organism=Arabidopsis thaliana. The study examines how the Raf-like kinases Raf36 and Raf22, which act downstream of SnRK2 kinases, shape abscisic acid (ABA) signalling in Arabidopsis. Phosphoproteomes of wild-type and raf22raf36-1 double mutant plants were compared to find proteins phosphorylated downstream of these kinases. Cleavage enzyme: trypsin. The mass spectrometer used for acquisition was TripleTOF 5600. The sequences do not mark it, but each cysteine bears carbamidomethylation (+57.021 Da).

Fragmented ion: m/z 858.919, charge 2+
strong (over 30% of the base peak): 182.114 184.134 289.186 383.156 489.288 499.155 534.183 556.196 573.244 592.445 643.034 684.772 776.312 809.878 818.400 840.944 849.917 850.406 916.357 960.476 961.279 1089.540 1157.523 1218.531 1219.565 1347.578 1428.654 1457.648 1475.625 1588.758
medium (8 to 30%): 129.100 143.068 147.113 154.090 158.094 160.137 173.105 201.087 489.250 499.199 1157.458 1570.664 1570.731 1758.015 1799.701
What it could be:
1) KLQEEEAAEEAAEAAK [99%]
Modified residues: none
Explained intensity: 43%
Bonds covered: 9 of 15
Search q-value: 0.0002
Stretches of unproven order: A11-E13
Annotated peaks: {"960.476": "y10", "1218.531": "y12", "1588.758": "y15", "850.406": "precursor-NH3^2+", "1157.523": "b10", "1475.625": "y14", "1457.648": "y14-H2O", "818.400": "y8", "289.186": "y3", "849.917": "precursor-H2O^2+", "1347.578": "y13", "1428.654": "b13", "147.113": "y1", "201.087": "int EA", "1570.731": "b15"}